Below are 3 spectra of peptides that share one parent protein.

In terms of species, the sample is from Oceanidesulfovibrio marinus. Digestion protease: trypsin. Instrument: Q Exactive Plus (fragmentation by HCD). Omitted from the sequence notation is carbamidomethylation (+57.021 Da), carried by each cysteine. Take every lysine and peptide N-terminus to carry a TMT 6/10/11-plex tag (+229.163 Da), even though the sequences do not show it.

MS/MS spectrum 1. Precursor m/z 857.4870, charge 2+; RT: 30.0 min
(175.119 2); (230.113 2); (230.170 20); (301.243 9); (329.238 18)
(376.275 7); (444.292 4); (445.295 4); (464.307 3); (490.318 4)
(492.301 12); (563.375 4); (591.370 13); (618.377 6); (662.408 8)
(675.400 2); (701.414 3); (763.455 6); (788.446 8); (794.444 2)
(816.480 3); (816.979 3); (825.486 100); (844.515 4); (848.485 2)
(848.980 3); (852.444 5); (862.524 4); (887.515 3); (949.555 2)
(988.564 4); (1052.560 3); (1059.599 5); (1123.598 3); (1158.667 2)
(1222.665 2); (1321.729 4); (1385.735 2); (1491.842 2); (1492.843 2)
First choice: VYVATVSM(+15.99)GANK
Chance of being right: 0.99
What each peak is:
(175.119 2) = n/a; (230.113 2) = n/a; (230.170 20) = cleaved tag; (301.243 9) = a1; (329.238 18) = b1
(376.275 7) = y1; (444.292 4) = n/a; (445.295 4) = n/a; (464.307 3) = a2; (490.318 4) = y2
(492.301 12) = b2; (563.375 4) = a3; (591.370 13) = b3; (618.377 6) = y4; (662.408 8) = b4
(675.400 2) = n/a; (701.414 3) = y5-CH4SO; (763.455 6) = b5; (788.446 8) = y6-CH4SO; (794.444 2) = n/a
(816.480 3) = n/a; (816.979 3) = n/a; (825.486 100) = precursor-CH4SO^2+; (844.515 4) = b6-H2O; (848.485 2) = precursor-H2O^2+
(848.980 3) = precursor-H2O^2+ 13C; (852.444 5) = y6; (862.524 4) = b6; (887.515 3) = y7-CH4SO; (949.555 2) = b7
(988.564 4) = y8-CH4SO; (1052.560 3) = y8; (1059.599 5) = y9-CH4SO; (1123.598 3) = y9; (1158.667 2) = y10-CH4SO
(1222.665 2) = y10; (1321.729 4) = y11-CH4SO; (1385.735 2) = y11; (1491.842 2) = n/a; (1492.843 2) = n/a

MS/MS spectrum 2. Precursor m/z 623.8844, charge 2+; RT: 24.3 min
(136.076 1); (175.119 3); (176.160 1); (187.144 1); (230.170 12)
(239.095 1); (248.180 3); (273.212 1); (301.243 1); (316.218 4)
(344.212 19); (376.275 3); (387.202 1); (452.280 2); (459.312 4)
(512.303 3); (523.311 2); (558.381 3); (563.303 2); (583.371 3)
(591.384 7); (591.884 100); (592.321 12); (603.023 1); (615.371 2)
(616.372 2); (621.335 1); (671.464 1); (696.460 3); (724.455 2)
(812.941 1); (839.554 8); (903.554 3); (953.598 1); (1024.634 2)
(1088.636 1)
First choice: NPALVM(+15.99)K
Chance of being right: 0.95
What each peak is:
(136.076 1) = n/a; (175.119 3) = n/a; (176.160 1) = n/a; (187.144 1) = n/a; (230.170 12) = cleaved tag
(239.095 1) = n/a; (248.180 3) = n/a; (273.212 1) = n/a; (301.243 1) = n/a; (316.218 4) = a1
(344.212 19) = b1; (376.275 3) = y1; (387.202 1) = n/a; (452.280 2) = y6^2+; (459.312 4) = y2-CH4SO
(512.303 3) = b3; (523.311 2) = y2; (558.381 3) = y3-CH4SO; (563.303 2) = n/a; (583.371 3) = n/a
(591.384 7) = n/a; (591.884 100) = precursor-CH4SO^2+; (592.321 12) = n/a; (603.023 1) = n/a; (615.371 2) = precursor-NH3^2+
(616.372 2) = n/a; (621.335 1) = n/a; (671.464 1) = y4-CH4SO; (696.460 3) = a5; (724.455 2) = b5
(812.941 1) = n/a; (839.554 8) = y6-CH4SO; (903.554 3) = y6; (953.598 1) = n/a; (1024.634 2) = n/a
(1088.636 1) = n/a

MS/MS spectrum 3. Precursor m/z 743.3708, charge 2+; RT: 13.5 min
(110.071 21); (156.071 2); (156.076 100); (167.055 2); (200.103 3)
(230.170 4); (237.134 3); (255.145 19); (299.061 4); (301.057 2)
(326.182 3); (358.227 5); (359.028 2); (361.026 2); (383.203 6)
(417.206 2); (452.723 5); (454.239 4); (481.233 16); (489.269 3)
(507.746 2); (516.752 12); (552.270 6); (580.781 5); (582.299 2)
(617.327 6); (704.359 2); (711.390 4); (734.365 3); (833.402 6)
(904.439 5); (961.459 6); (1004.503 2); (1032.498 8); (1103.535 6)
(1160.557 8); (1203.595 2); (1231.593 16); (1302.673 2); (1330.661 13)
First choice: QMQSEAGAAGAVH
Chance of being right: 0.99
What each peak is:
(110.071 21) = immonium H; (156.071 2) = n/a; (156.076 100) = y1; (167.055 2) = n/a; (200.103 3) = internal-AGA
(230.170 4) = cleaved tag; (237.134 3) = y2-H2O; (255.145 19) = y2; (299.061 4) = n/a; (301.057 2) = n/a
(326.182 3) = y3; (358.227 5) = b1; (359.028 2) = n/a; (361.026 2) = n/a; (383.203 6) = y4
(417.206 2) = n/a; (452.723 5) = n/a; (454.239 4) = y5; (481.233 16) = n/a; (489.269 3) = b2
(507.746 2) = n/a; (516.752 12) = n/a; (552.270 6) = n/a; (580.781 5) = n/a; (582.299 2) = y7
(617.327 6) = b3; (704.359 2) = b4; (711.390 4) = n/a; (734.365 3) = precursor-H2O^2+; (833.402 6) = b5
(904.439 5) = b6; (961.459 6) = b7; (1004.503 2) = a8; (1032.498 8) = b8; (1103.535 6) = b9
(1160.557 8) = b10; (1203.595 2) = a11; (1231.593 16) = b11; (1302.673 2) = a12; (1330.661 13) = b12

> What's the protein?
Pyruvate:ferredoxin oxidoreductase (nifJ, A0ABX6NC80).

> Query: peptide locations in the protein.
QMQSEAGAAGAVH (60-72), NPALVMK (756-762), VYVATVSMGANK (1039-1050).

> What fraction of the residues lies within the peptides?
32 of 1219 residues, which is 3%.